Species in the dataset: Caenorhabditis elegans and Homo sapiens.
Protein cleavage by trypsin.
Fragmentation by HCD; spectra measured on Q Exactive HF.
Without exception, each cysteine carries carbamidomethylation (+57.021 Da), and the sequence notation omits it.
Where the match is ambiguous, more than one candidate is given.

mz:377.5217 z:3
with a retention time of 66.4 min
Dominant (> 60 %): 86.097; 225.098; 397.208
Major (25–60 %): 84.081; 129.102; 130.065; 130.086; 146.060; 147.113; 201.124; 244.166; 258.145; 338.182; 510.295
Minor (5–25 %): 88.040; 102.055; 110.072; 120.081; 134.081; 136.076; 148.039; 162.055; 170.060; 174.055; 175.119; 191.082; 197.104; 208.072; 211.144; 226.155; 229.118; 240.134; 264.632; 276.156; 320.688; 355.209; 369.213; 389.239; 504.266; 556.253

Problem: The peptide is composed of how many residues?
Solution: 9 residues long.

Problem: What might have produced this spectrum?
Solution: SHLW[Dioxidation]ADIEK
How sure: high, 90%
Alternative assignments: none in contention

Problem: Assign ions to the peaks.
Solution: 147.113 (y1) | 276.156 (y2) | 389.239 (y3) | 504.266 (y4) | 225.098 (b2) | 338.182 (b3) | 556.253 (b4) | 129.102 (y1-H2O) | 130.086 (y1-NH3) | 258.145 (y2-H2O) | 197.104 (a2) | 201.124 (int DI-CO) | 229.118 (int DI) | 84.081 (immonium K-NH3) | 86.097 (immonium L/I) | 88.040 (immonium D) | 102.055 (immonium E) | 110.072 (immonium H)